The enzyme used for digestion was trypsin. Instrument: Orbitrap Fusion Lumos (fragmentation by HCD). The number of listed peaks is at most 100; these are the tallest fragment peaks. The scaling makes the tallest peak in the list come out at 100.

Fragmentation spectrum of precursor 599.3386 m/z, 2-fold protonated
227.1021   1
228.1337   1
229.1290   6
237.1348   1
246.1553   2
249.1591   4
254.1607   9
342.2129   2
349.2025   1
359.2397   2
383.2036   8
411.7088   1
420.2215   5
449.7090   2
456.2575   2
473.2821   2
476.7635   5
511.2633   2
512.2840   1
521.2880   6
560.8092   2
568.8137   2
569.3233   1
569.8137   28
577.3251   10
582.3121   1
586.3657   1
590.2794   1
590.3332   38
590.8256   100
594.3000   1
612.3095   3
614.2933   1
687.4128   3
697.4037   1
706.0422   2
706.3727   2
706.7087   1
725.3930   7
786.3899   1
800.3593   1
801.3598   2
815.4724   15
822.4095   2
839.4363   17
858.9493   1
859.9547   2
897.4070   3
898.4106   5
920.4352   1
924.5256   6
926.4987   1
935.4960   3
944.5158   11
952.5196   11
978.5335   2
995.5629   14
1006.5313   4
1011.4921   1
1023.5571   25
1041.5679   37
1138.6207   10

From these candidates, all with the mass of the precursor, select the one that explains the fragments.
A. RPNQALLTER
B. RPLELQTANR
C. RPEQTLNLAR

Option C, RPEQTLNLAR.

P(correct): 0.99
Fragment assignments: 227.1021 int PE | 228.1337 int LN | 229.1290 y(2)-NH3 | 237.1348 b(2)-NH3 | 246.1553 y(2) | 254.1607 b(2) | 342.2129 y(3)-NH3 | 359.2397 y(3) | 383.2036 b(3) | 411.7088 b(7)-NH3 2+ | 420.2215 b(7) 2+ | 456.2575 y(4)-NH3 | 473.2821 y(4) | 476.7635 b(8) 2+ | 511.2633 b(4) | 512.2840 b(9) 2+ | 521.2880 y(9) 2+ | 586.3657 y(5) | 590.3332 precursor-H2O 2+ | 590.8256 precursor-NH3 2+ | 594.3000 b(5)-H2O | 612.3095 b(5) | 687.4128 y(6) | 725.3930 b(6) | 815.4724 y(7) | 822.4095 b(7)-NH3 | 839.4363 b(7) | 924.5256 a(8) | 926.4987 y(8)-H2O | 935.4960 b(8)-NH3 | 944.5158 y(8) | 952.5196 b(8) | 995.5629 a(9) | 1006.5313 b(9)-NH3 | 1023.5571 b(9) | 1041.5679 y(9)